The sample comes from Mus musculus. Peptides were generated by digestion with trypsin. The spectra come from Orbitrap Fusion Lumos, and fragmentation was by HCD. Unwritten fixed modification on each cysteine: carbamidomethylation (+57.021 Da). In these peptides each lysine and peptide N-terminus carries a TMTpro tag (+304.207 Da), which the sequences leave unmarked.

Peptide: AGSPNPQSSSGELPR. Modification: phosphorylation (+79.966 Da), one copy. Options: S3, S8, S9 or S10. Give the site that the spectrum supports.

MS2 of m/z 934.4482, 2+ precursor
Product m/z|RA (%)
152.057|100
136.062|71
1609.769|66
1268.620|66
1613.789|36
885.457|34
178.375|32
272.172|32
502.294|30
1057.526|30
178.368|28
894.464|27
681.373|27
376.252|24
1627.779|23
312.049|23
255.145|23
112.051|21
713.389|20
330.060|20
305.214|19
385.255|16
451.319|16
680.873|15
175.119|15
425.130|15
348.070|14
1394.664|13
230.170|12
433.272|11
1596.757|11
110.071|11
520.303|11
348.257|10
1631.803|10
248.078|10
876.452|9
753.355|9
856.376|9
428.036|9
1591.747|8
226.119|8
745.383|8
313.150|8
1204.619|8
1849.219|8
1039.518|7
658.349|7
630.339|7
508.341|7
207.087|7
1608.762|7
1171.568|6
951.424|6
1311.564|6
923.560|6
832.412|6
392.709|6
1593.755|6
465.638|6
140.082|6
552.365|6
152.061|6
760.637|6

y10 at 1057.526, y11 at 1171.568 and y12 at 1268.620 can be matched with the modification on S3, but not with it on S8. The fragment evidence, y7 at 745.383, y10 at 1057.526 and y12 at 1268.620, agrees with S3 but not with S9. The ion evidence from y7 at 745.383, y10 at 1057.526 and y12 at 1268.620 matches a modified S3 and not a modification on S10. The answer is S3, corresponding to AGS(ph)PNPQSSSGELPR.

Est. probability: 99%
Ion assignments:
m/z 175.119: y1
m/z 255.145: y2-NH3
m/z 272.172: y2
m/z 305.214: intact tag
m/z 313.150: internal PQS
m/z 348.257: a1
m/z 376.252: b1
m/z 385.255: y3
m/z 433.272: b2
m/z 502.294: b3-H3PO4
m/z 658.349: y6
m/z 713.389: b5-H3PO4
m/z 745.383: y7
m/z 832.412: y8
m/z 885.457: p-H3PO4²⁺
m/z 1039.518: y10-H2O
m/z 1057.526: y10
m/z 1171.568: y11
m/z 1268.620: y12
m/z 1394.664: y14-H3PO4